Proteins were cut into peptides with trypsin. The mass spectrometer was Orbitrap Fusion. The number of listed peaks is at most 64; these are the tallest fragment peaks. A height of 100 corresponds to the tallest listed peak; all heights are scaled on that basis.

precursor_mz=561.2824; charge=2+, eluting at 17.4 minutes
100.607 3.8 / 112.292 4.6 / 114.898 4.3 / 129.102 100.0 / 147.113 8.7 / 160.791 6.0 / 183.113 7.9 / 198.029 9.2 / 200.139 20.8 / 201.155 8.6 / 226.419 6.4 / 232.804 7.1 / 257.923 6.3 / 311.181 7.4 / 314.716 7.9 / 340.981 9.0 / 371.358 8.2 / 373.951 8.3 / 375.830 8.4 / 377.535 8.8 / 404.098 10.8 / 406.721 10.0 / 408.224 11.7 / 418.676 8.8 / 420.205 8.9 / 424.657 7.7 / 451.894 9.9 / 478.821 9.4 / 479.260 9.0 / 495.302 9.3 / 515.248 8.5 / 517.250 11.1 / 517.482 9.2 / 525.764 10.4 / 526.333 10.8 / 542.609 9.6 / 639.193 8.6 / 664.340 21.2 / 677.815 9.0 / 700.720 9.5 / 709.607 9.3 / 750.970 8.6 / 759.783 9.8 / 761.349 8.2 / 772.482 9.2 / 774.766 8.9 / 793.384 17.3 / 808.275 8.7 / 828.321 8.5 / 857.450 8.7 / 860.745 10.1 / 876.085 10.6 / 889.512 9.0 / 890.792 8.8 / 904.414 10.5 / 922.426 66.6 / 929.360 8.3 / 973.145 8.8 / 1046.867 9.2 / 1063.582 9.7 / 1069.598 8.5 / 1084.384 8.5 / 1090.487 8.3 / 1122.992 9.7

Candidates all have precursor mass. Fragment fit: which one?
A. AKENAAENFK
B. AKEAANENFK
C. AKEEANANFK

Choice C (AKEEANANFK). The number of matched b and y ions is 6 for A, 6 for B and 8 for C.

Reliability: secure
Annotated peaks:
129.102	y1-H2O
147.113	y1
183.113	b2-NH3
200.139	b2
408.224	y3
479.260	y4
517.250	y9-NH3++
525.764	y9++
664.340	y6
793.384	y7
904.414	y8-H2O
922.426	y8